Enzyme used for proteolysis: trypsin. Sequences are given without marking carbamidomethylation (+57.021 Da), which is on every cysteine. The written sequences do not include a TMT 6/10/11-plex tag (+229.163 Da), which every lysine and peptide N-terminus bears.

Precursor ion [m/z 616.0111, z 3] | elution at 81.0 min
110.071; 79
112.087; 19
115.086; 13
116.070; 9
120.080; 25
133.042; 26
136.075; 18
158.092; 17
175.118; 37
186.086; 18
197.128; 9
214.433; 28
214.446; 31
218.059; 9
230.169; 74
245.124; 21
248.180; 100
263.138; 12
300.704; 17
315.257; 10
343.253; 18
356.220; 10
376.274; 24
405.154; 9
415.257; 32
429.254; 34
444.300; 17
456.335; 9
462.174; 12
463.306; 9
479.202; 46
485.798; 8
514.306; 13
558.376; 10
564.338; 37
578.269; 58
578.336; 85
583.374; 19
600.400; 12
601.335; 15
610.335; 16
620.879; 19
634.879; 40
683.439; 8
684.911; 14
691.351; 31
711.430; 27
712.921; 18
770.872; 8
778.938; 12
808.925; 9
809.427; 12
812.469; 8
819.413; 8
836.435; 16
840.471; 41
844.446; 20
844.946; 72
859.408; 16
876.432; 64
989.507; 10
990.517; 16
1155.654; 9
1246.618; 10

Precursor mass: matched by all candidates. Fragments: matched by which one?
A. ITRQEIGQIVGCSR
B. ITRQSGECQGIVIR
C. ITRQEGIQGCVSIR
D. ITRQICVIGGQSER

Candidate A, ITRQEIGQIVGCSR.

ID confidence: very strong, 99%
Ions assigned: Imm-R-NH3 (112.087), Imm-C(cam) (133.042), y1-NH3 (158.092), y1 (175.118), internal GQ (186.086), internal GC (218.059), cleaved tag (230.169), y2-NH3 (245.124), b3^2 (300.704), a1 (315.257), b1 (343.253), b4-NH3^2 (356.220), y3-NH3 (405.154), b5^2 (429.254), b2 (444.300), y4-NH3 (462.174), y4 (479.202), b6^2 (485.798), b7^2 (514.306), y5 (578.269), b8^2 (578.336), b3-NH3 (583.374), b3 (600.400), parent-NH3^3 (610.335), b9^2 (634.879), y6 (691.351), b4-NH3 (711.430), b11^2 (712.921), y7 (819.413), b5-NH3 (840.471), y8-NH3 (859.408), y8 (876.432), y9 (989.507), b8 (1155.654), y11 (1246.618)